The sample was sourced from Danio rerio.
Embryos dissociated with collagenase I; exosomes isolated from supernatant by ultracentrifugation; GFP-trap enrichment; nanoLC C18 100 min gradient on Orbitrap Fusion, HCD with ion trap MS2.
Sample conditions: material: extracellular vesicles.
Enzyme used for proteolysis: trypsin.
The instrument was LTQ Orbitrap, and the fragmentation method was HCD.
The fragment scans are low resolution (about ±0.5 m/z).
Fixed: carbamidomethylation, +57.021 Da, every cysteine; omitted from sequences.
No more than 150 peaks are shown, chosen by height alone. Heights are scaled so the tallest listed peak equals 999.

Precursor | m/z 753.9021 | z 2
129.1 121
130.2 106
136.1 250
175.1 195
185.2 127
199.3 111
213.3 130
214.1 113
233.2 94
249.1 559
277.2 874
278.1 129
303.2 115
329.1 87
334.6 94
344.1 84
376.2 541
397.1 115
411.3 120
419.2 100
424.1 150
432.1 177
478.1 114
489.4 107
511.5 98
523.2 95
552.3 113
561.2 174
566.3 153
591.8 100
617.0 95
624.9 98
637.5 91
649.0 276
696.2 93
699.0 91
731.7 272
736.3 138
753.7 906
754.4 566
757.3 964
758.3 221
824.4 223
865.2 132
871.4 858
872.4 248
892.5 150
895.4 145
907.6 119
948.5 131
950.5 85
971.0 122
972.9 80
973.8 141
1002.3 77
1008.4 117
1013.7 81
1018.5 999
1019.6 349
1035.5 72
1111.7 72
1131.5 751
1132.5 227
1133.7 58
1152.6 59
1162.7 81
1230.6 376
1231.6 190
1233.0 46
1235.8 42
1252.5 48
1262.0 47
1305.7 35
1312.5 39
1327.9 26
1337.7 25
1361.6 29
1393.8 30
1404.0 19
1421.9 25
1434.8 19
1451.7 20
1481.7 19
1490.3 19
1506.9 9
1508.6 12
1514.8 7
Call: YLVLFNPVEQER
ID confidence: almost certain
Mods: none; Elemental formula: C70H107N17O20; Explained intensity: 50%; Backbone bonds with an ion: 8 of 11; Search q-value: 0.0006; Protein match: Alpha-mannosidase 2x isoform X1 (man2a2, A0AC58IXE3); Location: 649-660; Residues the ladder does not order: Y1-L2, P7-V8, Q10-E11
Explained peaks: 175.1 y1; 249.1 a2; 277.2 b2; 376.2 b3; 432.1 y3; 561.2 y4; 566.3 y9^2; 757.3 y6; 758.3 y6 13C; 871.4 y7; 872.4 y7 13C; 1018.5 y8; 1019.6 y8 13C; 1131.5 y9; 1132.5 y9 13C; 1230.6 y10; 1231.6 y10 13C